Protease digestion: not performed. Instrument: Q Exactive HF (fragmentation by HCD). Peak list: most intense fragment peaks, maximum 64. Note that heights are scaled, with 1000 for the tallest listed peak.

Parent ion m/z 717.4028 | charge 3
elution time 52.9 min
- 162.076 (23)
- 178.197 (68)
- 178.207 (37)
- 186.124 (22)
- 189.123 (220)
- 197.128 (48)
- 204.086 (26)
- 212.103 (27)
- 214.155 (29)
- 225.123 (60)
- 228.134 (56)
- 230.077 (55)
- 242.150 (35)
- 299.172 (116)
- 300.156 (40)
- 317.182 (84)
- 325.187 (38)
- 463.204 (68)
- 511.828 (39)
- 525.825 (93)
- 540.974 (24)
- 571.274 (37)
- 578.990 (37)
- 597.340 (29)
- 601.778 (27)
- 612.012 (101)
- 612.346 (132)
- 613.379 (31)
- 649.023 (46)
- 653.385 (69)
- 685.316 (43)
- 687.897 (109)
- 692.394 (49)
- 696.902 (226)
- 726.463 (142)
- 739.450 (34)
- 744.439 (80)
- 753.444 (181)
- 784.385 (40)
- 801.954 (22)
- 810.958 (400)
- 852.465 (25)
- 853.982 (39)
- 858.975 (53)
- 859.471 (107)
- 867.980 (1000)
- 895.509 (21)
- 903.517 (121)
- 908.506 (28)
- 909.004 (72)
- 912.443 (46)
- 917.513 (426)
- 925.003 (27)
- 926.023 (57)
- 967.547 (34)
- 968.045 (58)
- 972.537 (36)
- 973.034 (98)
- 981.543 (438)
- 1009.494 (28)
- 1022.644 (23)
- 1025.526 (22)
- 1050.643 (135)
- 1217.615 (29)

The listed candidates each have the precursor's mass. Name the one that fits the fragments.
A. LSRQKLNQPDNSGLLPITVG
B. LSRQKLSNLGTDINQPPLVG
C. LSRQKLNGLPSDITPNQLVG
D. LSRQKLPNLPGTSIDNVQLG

Choice D, LSRQKLPNLPGTSIDNVQLG.

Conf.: 0.99
Fragment matches:
mz,ion
189.123,y2
212.103,internal PN
214.155,internal QL-CO
228.134,internal NL
230.077,internal DN
242.150,internal QL
299.172,y3-H2O
300.156,y3-NH3
317.182,y3
325.187,internal LPN
525.825,b9(2+)
571.274,internal PGTSID
613.379,b5
653.385,b12(2+)
687.897,b13-H2O(2+)
696.902,b13(2+)
726.463,b6
744.439,b14-H2O(2+)
753.444,b14(2+)
801.954,b15-H2O(2+)
810.958,b15(2+)
858.975,b16-H2O(2+)
859.471,b16-NH3(2+)
867.980,b16(2+)
908.506,b17-H2O(2+)
909.004,b17-NH3(2+)
917.513,b17(2+)
972.537,b18-H2O(2+)
973.034,b18-NH3(2+)
981.543,b18(2+)
1022.644,a9
1050.643,b9